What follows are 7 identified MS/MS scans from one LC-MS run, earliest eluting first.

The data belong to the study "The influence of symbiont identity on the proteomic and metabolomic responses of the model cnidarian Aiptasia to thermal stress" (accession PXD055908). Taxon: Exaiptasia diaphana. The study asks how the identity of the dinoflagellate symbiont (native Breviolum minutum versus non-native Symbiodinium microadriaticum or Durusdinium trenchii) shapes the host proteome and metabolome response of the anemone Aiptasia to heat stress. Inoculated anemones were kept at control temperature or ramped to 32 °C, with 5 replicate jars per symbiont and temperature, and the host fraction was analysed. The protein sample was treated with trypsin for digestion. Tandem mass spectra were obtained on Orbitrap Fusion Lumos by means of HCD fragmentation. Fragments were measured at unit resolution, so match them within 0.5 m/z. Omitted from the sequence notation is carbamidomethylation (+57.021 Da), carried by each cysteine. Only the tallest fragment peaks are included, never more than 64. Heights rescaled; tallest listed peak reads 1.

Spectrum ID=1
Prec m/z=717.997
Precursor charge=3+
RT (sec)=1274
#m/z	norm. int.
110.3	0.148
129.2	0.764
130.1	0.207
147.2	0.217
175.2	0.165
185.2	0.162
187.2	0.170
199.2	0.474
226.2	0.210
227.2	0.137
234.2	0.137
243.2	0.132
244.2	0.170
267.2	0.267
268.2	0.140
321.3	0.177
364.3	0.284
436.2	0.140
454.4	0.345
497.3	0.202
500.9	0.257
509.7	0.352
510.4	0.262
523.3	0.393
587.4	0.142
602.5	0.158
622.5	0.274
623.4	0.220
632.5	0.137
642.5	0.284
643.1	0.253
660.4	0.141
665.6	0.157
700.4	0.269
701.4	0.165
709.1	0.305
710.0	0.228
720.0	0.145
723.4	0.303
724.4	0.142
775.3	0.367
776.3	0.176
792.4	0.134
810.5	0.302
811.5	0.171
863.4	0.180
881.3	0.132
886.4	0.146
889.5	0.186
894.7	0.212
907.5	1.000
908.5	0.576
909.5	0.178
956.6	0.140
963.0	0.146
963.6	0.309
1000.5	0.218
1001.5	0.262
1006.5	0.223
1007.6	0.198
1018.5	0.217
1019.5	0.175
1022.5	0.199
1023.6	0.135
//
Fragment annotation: 147.2 (y1), 234.2 (y2), 321.3 (y3), 436.2 (y4), 523.3 (y5), 622.5 (y6), 810.5 (y8), 907.5 (y9), 454.4 (y9²⁺), 1022.5 (y10), 894.7 (y16²⁺), 963.0 (y17²⁺), 364.3 (b3), 886.4 (b7), 1001.5 (b8), 129.2 (y1-H2O), 792.4 (y8-H2O), 889.5 (y9-H2O), 199.2 (a2), 723.4 (y7 or b6), 110.3 (imm. H), 811.5 (y8 13C), 908.5 (y9 13C), 1023.6 (y10 13C)
Candidate: IIHEDDYDKDPSTVSDSSK via the M+1 peak (prob. 99%)

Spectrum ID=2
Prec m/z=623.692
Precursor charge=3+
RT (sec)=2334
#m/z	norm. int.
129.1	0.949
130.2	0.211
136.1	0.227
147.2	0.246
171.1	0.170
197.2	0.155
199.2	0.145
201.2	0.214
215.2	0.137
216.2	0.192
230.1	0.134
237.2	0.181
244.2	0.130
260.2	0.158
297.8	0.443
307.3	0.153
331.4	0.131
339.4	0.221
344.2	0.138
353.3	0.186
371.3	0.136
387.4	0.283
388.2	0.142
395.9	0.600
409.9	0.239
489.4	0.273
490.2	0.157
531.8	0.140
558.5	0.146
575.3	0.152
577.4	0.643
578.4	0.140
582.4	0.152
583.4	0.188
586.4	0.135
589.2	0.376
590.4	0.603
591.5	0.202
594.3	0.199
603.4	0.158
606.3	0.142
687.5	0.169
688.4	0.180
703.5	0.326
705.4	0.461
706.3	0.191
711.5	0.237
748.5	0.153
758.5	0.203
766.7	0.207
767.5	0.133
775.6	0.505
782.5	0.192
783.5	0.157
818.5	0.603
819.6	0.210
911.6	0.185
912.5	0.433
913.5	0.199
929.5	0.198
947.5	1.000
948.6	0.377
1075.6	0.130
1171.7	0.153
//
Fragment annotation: 147.2 (y1), 244.2 (y4²⁺), 558.5 (y5), 687.5 (y6), 758.5 (y7), 136.1 (b2²⁺), 582.4 (b5), 711.5 (b6), 782.5 (b7), 911.6 (b8), 129.1 (y1-H2O), 353.3 (b3-NH3)
Candidate: NRVVLEAEAQAEAIKVK via the M+1 peak (prob. 90%)

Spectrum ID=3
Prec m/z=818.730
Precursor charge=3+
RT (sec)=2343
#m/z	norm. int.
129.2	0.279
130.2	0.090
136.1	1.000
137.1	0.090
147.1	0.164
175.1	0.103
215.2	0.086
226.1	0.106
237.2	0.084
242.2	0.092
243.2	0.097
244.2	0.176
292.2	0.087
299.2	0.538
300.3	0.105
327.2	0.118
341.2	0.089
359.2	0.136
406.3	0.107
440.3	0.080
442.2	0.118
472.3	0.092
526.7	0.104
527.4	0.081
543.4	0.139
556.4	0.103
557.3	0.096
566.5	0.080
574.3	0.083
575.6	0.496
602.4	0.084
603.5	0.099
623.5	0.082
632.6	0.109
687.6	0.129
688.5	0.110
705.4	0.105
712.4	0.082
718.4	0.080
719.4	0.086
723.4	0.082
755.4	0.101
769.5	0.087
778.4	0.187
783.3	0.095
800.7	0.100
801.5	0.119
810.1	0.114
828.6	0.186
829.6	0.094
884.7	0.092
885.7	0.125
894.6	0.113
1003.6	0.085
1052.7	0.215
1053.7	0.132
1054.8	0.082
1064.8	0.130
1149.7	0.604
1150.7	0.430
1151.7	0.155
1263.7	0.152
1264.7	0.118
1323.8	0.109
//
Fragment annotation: 147.1 (y1), 556.4 (y5), 712.4 (y6), 1052.7 (y9), 1149.7 (y10), 575.6 (y10²⁺), 1263.7 (y11), 632.6 (y11²⁺), 828.6 (y14²⁺), 327.2 (b2), 442.2 (b3), 129.2 (y1-H2O), 566.5 (y10-H2O²⁺), 623.5 (y11-H2O²⁺), 687.6 (y12-H2O²⁺), 299.2 (a2), 136.1 (imm. Y), 1053.7 (y9 13C), 1150.7 (y10 13C), 1264.7 (y11 13C)
Candidate: YYDDQLTYQNPPQDRPQLAK via the M+1 peak (prob. 98%)

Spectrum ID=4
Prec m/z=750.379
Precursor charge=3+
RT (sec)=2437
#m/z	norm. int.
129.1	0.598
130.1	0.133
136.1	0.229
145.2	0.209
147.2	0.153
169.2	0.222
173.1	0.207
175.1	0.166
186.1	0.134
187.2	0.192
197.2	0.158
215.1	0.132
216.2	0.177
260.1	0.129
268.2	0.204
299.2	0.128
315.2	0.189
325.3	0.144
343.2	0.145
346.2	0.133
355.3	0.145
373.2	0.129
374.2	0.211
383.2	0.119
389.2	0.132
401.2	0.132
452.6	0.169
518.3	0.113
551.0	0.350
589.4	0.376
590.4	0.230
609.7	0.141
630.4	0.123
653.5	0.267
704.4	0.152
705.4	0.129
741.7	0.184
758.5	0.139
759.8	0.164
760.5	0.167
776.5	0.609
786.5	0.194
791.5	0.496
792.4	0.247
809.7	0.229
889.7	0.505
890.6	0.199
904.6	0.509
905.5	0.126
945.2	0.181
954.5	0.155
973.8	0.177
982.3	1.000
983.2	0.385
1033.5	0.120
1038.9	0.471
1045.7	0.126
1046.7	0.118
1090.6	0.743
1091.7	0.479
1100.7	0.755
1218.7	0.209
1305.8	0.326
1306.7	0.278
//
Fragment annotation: 175.1 (y1), 389.2 (y3), 518.3 (y4), 589.4 (y5), 704.4 (y6), 791.5 (y7), 904.6 (y8), 1033.5 (y9), 1090.6 (y10), 1218.7 (y11), 1305.8 (y12), 653.5 (y12²⁺), 809.7 (y15²⁺), 889.7 (y16²⁺), 982.3 (y18²⁺), 1038.9 (y19²⁺), 173.1 (b2), 343.2 (b4), 268.2 (b3-H2O), 325.3 (b4-H2O), 145.2 (a2), 315.2 (a4), 792.4 (y7 13C), 905.5 (y8 13C), 1091.7 (y10 13C), 1306.7 (y12 13C)
Candidate: ATLGQCVNVSKGEISDAEITR via the M+1 peak (prob. 98%)

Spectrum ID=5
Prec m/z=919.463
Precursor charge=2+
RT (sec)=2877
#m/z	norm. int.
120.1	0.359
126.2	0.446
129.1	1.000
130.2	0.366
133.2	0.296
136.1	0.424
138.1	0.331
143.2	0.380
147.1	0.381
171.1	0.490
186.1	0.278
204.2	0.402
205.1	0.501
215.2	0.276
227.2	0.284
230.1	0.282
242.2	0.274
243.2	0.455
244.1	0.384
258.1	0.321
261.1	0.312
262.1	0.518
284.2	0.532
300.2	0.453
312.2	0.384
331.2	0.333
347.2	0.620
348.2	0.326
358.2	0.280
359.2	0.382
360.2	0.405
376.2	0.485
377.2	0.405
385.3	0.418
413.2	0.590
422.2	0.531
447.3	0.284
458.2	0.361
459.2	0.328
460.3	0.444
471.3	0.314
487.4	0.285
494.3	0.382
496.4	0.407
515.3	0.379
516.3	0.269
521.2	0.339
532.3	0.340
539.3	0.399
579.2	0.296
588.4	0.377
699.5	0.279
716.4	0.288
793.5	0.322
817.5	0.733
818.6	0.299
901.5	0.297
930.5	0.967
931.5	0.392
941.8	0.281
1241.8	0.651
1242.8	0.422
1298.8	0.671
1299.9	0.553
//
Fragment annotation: 147.1 (y1), 347.2 (y3), 460.3 (y4), 588.4 (y5), 716.4 (y6), 817.5 (y7), 930.5 (y8), 1241.8 (y11), 1298.8 (y12), 205.1 (b2), 262.1 (b3), 376.2 (b4), 539.3 (b5), 129.1 (y1-H2O), 699.5 (y6-NH3), 358.2 (b4-H2O), 359.2 (b4-NH3), 521.2 (b5-H2O), 579.2 (b6-NH3), 120.1 (a1), 136.1 (imm. Y), 818.6 (y7 13C), 931.5 (y8 13C), 1242.8 (y11 13C), 1299.9 (y12 13C)
Candidate: M[+15.9949]GGNYGPTILTQQIAEK via the M+1 peak (prob. 99%)

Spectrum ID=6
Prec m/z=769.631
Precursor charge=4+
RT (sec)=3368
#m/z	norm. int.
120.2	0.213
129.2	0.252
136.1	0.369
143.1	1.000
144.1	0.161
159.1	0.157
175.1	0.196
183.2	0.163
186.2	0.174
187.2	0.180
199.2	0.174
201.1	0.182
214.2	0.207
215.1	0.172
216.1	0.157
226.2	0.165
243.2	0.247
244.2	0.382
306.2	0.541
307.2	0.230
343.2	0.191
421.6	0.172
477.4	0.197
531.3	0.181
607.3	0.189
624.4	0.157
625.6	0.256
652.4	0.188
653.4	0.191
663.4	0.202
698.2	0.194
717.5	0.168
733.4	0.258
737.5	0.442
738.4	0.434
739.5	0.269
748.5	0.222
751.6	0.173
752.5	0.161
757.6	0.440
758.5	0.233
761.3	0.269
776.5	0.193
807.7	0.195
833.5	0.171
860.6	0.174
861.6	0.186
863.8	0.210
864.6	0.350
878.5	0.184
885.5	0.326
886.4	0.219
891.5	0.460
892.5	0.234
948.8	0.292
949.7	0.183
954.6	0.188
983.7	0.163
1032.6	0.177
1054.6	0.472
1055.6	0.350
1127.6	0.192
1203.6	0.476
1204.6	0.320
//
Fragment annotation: 175.1 (y1), 531.3 (y4), 733.4 (y6), 891.5 (y8), 1054.6 (y9), 663.4 (y12²⁺), 757.6 (y14²⁺), 863.8 (y16²⁺), 244.2 (b2), 878.5 (b8), 625.6 (b11²⁺), 226.2 (b2-H2O), 860.6 (b8-H2O), 861.6 (b8-NH3), 748.5 (b7-NH3 or y14-H2O²⁺), 136.1 (imm. Y), 892.5 (y8 13C), 1055.6 (y9 13C)
Candidate: ENLTLHGLENQVNVSTGDVYSASDIKDR via the M+1 peak (prob. 90%)

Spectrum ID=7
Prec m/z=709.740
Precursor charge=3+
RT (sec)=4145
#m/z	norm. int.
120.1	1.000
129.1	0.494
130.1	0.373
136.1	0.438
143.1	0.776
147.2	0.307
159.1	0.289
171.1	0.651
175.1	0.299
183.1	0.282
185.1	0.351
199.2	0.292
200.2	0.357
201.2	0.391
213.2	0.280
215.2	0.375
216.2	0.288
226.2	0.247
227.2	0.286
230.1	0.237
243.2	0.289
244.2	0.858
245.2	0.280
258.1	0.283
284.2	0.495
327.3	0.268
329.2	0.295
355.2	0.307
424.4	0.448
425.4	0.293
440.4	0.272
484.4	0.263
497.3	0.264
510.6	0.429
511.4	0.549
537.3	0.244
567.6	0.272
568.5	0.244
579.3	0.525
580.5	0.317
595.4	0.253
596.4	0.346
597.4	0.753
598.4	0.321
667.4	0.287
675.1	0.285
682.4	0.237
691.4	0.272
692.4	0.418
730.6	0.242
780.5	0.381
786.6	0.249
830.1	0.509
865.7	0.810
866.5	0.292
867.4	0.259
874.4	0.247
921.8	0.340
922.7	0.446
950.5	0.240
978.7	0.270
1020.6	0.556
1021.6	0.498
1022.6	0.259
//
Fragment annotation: 147.2 (y1), 244.2 (y2), 667.4 (y5), 780.5 (y6), 786.6 (y13²⁺), 830.1 (y14²⁺), 865.7 (y15²⁺), 978.7 (y17²⁺), 171.1 (b2), 284.2 (b3), 129.1 (y1-H2O), 226.2 (y2-H2O), 227.2 (y2-NH3), 143.1 (a2), 440.4 (y7²⁺ or a5), 120.1 (imm. F)
Candidate: GLLLASIRDPNPVIFFEPK via the M+1 peak (prob. 99%)